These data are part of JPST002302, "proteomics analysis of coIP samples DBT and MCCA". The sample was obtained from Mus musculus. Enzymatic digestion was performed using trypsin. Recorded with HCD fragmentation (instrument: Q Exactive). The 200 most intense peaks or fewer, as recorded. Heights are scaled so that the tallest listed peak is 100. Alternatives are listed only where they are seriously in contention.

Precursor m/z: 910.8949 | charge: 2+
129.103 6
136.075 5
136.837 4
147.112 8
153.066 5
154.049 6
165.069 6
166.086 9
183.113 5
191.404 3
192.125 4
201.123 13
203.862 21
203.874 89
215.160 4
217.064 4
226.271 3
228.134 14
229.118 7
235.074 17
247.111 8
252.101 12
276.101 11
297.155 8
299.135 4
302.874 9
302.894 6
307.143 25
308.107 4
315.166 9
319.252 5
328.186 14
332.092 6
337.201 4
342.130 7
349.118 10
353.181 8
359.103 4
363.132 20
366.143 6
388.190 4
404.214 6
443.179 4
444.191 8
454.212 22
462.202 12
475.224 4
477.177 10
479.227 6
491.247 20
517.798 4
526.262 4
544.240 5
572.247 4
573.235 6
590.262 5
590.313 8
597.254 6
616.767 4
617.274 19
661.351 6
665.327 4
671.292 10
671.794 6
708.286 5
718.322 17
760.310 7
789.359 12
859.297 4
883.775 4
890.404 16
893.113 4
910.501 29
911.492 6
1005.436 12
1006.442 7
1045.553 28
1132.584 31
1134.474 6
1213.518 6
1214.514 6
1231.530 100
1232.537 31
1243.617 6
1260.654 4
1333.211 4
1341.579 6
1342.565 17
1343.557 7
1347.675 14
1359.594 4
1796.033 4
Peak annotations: 129.103 -> y1-18, 136.075 -> imm. Y, 147.112 -> y1, 228.134 -> b2, 297.155 -> b3-18, 307.143 -> y2, 315.166 -> b3, 342.130 -> internal PED, 349.118 -> internal NSM[Oxidation], 363.132 -> internal SM[Oxidation]Q, 443.179 -> internal PEDT, 444.191 -> b4-18, 454.212 -> y3, 462.202 -> b4, 477.177 -> internal NSM[Oxidation]Q, 526.262 -> b5-64, 572.247 -> b5-18, 573.235 -> b5-17, 590.262 -> b5, 617.274 -> y4, 671.292 -> y11-18^2, 671.794 -> y11-18^2 13C, 718.322 -> y5, 789.359 -> y6, 890.404 -> y7, 1005.436 -> y8, 1006.442 -> y8 13C, 1134.474 -> y9, 1213.518 -> y10-18, 1214.514 -> y10-18 13C, 1231.530 -> y10, 1232.537 -> y10 13C, 1341.579 -> y11-18, 1342.565 -> y11-17, 1343.557 -> y11-17 13C, 1359.594 -> y11
Putative peptide: INSM[Oxidation]QPEDTATYFC[Carbamidomethyl]K
Probability correct: 0.99
Other candidates: -
Modifications: oxidation on M4 and carbamidomethylation on C14
Monoisotopic mass: 1819.7757 Da
Error: -0.2 ppm
Matched intensity: 47%
Protein match: Immunoglobulin kappa chain variable 12-38 (Igkv12-38, A0A0G2JEI7)
Taxon: Mus musculus
Observed mass: 1819.775 Da